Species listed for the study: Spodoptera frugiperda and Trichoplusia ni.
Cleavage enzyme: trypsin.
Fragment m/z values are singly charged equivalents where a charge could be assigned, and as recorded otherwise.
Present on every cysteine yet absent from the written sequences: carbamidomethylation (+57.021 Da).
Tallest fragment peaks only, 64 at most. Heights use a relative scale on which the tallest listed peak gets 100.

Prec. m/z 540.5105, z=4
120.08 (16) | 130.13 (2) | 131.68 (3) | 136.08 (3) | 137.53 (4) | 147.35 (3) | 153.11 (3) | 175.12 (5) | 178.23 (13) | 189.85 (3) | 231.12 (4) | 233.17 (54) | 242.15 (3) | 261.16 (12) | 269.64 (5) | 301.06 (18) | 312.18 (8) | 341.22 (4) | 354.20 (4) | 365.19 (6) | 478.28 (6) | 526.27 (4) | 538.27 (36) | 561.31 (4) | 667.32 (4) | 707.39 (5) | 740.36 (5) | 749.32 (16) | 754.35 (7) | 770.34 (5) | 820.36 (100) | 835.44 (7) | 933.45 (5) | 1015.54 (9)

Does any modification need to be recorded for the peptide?
No.

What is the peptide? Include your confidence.
LNHLTQQINNNDSEPEHR (confidence 0.99)

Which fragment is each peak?
538.27 y4, 312.18 y2, 835.44 b7, 754.35 y6, 478.28 b4, 365.19 b3, 707.39 b6, 269.64 y4 2+, 175.12 y1, 667.32 y5, 561.31 b5-H2O, 354.20 b6 2+

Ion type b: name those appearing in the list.
b3, b4, b6 and b7.